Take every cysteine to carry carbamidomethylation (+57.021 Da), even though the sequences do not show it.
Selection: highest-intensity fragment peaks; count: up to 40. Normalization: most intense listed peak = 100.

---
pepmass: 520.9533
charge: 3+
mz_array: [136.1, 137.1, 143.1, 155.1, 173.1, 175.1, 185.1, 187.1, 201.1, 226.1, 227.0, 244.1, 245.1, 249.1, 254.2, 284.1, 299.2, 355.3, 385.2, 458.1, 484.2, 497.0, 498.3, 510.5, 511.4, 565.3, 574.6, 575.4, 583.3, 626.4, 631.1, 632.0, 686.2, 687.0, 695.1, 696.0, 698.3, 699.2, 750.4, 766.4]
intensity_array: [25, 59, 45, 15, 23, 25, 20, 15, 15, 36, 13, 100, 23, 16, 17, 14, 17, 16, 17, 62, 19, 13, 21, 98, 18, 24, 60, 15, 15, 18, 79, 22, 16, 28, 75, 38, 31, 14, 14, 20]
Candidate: LSNK(+8.01)VEAIDVEEAK(+8.01) (99%)
Modifications: a heavy SILAC label on K4 and a heavy SILAC label on K14
Molecular formula: C54[13C]12H113N13[15N]4O25
Explained intensity: 23%
Precursor neutral mass: 1559.838 Da
Stretches of unproven order: L1-S2, N3-A7
Fragment ions:
y1-H2O	137.1
y1	155.1
a2	173.1
b2	201.1
y2	226.1
y3	355.3
y4	484.2
y5-H2O	565.3
y5	583.3
y6	698.3
y6 isotope	699.2
b7	750.4

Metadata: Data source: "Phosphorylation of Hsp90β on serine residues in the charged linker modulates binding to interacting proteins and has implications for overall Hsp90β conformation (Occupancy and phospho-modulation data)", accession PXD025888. The biological source of the sample is Homo sapiens. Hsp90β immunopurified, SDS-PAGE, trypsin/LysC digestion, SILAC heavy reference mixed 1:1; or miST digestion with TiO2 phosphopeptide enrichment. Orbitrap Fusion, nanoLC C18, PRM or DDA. The measurements were made on Orbitrap Fusion. Low-resolution MS/MS; allow 0.5 m/z on fragment masses.